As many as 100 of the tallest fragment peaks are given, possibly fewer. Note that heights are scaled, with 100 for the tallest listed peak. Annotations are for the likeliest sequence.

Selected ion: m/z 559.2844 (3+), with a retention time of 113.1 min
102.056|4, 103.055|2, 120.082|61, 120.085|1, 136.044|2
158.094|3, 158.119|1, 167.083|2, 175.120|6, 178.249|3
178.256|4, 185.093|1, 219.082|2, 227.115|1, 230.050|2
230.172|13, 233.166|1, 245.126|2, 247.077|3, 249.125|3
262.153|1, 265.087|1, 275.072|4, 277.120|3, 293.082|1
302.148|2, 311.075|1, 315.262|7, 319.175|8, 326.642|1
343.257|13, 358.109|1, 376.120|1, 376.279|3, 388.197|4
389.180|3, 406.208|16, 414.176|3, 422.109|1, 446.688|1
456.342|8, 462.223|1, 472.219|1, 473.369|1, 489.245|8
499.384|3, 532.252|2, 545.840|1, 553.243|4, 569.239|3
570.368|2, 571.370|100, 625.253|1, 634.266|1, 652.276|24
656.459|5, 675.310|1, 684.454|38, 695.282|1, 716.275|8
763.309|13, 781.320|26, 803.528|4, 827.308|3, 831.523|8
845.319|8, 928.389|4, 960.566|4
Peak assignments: y1 +R at 175.120, y2 +S at 262.153, y3 +G at 319.175, y4 +S at 406.208, y5 +M[+15.9949] at 553.243, y6 +M[+31.9898] at 716.275, y7 +E at 845.319, b1 +[+229.1629]-I at 343.257, b2 +L at 456.342, b3 +D at 571.370, b4 +L at 684.454, b5 +F at 831.523, b6 +E at 960.566, y1-NH3 at 158.094, y2-NH3 at 245.126, y3-NH3 at 302.148, y4-H2O at 388.197, y4-NH3 at 389.180, y5-CH4SO at 489.245, y6-CH4SO at 652.276, y7-CH4SO at 781.320, y7-H2O at 827.308, y8-CH4SO at 928.389, a1 at 315.262, a4 at 656.459, a5 at 803.528, int. FE-CO at 249.125, int. EM[+31.9898]-CO at 265.087, int. EM[+31.9898]-H2O at 275.072, int. FE at 277.120, int. EM[+31.9898] at 293.082, int. M[+31.9898]M[+15.9949] at 311.075, immonium E at 102.056, immonium F at 120.082, tag ion at 230.172
What it could be:
1) [+229.1629]-ILDLFEM[+31.9898]M[+15.9949]SGSR [probable]
Modified residues: a TMT 6/10/11-plex tag on the N-terminus, dioxidation on M7 and oxidation on M8
Formula: C68[13C]4H119N16[15N]O24S2
Matched intensity: 85%
Bond coverage: 11 of 11
Source protein: NADH-quinone oxidoreductase subunit D (nuoD, Q24UB8)
Location: 142-153
Organism: Desulfitobacterium hafniense
Precursor neutral mass: 1674.831 Da
Residues whose order the peaks leave open: none

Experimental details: The biological source of the sample is Desulfitobacterium hafniense DCB-2. Recorded for this sample: strain: DCB-2; material: cells; extract: OFF-Gel peptide fraction; fraction: 02. The proteins underwent trypsin digestion. Fragmentation: HCD; instrument: Orbitrap Fusion Lumos.